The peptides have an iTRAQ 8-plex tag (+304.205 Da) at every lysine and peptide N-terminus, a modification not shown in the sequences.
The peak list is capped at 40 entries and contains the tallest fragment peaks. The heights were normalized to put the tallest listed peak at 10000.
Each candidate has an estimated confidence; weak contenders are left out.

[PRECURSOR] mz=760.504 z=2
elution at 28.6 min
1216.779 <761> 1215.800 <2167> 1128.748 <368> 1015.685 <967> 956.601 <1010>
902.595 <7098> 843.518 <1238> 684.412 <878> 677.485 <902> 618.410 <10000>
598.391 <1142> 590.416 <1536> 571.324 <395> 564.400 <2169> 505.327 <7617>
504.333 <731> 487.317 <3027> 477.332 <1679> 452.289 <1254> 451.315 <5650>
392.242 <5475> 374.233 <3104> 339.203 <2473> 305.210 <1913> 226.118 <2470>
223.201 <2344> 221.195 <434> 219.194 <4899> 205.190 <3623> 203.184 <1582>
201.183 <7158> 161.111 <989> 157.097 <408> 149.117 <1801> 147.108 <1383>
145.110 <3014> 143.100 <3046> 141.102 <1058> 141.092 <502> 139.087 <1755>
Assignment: SIIPQIIK
Estimated confidence: 50%
Other possibilities: SLLPQLLK [50%]
Leucine and isoleucine cannot be told apart here.
Measured neutral mass: 1518.993 Da
Interpreted peaks (top candidate):
  226.118 PQ internal
  305.210 whole tag
  339.203 IPQ internal
  392.242 b1
  451.315 y1
  452.289 IIPQ internal
  477.332 a2
  487.317 b2-18
  505.327 b2
  564.400 y2
  590.416 a3
  618.410 b3
  677.485 y3
  843.518 b5
  902.595 y5
  956.601 b6
  1015.685 y6
  1128.748 y7

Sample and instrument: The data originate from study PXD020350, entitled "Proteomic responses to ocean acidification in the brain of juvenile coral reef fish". Organism(s): Acanthochromis polyacanthus. Experimental condition: material: whole brain; time: juvenile, 5 weeks old; extract: protein, tryptic peptides, SCX fractionated; mixed channels: control and elevated CO2 (short-term, long-term, inter-generational) for sensitive and tolerant parental phenotypes. Proteins were subjected to digestion with trypsin. The mass spectrometer used for acquisition was Q Exactive HF.